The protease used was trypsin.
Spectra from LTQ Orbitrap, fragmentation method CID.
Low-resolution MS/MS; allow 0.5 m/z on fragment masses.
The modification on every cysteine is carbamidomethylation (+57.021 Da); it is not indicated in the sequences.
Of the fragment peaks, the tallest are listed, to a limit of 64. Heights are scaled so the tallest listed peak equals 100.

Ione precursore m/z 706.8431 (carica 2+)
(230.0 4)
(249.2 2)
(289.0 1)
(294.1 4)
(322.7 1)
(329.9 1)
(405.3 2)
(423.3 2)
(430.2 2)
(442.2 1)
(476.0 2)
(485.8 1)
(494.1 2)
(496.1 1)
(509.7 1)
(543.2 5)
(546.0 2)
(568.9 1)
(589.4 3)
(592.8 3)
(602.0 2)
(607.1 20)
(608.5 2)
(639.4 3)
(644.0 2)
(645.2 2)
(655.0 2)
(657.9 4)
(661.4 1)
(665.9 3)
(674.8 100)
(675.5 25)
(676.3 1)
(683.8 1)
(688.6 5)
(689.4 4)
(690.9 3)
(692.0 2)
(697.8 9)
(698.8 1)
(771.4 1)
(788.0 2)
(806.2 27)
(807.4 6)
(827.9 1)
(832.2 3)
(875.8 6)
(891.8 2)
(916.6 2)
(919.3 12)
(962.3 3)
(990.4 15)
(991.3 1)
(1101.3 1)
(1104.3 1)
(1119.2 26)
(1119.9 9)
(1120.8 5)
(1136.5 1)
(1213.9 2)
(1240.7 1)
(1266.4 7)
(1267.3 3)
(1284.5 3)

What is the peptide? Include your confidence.
YIREEDLAEM(ox)K (confidence 99%)

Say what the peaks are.
- 294.1: y2
- 423.3: y3
- 607.1: y5
- 697.8: precursor-H2O 2+
- 806.2: b6
- 807.4: b6 13C
- 919.3: b7
- 990.4: b8
- 991.3: b8 13C
- 1119.2: b9 or y9-NH3
- 1266.4: b10
- 1267.3: b10 13C

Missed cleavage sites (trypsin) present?
The sequence shows 1: after R3.

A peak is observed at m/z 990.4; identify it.
m/z 990.4 = b8; the first 8 residues (YIREEDLA), charge 1+.